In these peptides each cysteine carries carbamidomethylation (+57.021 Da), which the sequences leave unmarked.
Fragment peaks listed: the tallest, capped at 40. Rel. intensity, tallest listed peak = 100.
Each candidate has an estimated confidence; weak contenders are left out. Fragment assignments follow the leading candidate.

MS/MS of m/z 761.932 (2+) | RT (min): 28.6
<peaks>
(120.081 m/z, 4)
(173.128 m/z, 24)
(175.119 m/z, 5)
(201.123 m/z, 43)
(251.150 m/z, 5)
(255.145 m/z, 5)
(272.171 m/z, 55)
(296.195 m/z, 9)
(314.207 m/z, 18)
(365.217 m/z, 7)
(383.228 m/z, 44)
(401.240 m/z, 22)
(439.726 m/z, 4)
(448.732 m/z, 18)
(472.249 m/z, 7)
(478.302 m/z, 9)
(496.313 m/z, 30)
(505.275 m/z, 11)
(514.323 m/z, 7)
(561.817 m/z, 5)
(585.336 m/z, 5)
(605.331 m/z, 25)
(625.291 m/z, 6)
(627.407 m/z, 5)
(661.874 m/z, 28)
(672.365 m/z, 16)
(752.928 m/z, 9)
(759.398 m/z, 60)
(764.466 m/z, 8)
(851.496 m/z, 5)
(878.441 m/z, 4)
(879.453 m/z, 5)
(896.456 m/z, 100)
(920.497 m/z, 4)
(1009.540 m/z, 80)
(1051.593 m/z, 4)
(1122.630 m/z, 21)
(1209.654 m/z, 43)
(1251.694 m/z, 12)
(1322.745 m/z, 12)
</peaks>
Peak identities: 175.119 -> y1, 272.171 -> y2, 472.249 -> y4, 585.336 -> y5, 672.365 -> y6, 759.398 -> y7, 896.456 -> y8, 448.732 -> y8^2, 1009.540 -> y9, 505.275 -> y9^2, 561.817 -> y10^2, 1209.654 -> y11, 605.331 -> y11^2, 1322.745 -> y12, 661.874 -> y12^2, 201.123 -> b2, 314.207 -> b3, 401.240 -> b4, 514.323 -> b5, 627.407 -> b6, 764.466 -> b7, 851.496 -> b8, 1251.694 -> b12, 255.145 -> y2-NH3, 878.441 -> y8-H2O, 439.726 -> y8-H2O^2, 296.195 -> b3-H2O, 383.228 -> b4-H2O, 496.313 -> b5-H2O, 173.128 -> a2, 752.928 -> precursor-H2O^2, 251.150 -> internal IH
Candidates:
* SIISIIHSSLAEPR: near certain
Formula: C67H115N19O21
Monoisotopic mass: 1521.8515 Da
Share of listed intensity explained: 92%
Protein match: Fatty acid synthase (FASN, P49327)
Species: Homo sapiens
Measured neutral mass: 1521.849 Da

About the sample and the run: Source species: Homo sapiens. Sample conditions: run type: fraction series; strain: HEK293; material: cells; fraction: 14. Peptide fragmentation: HCD.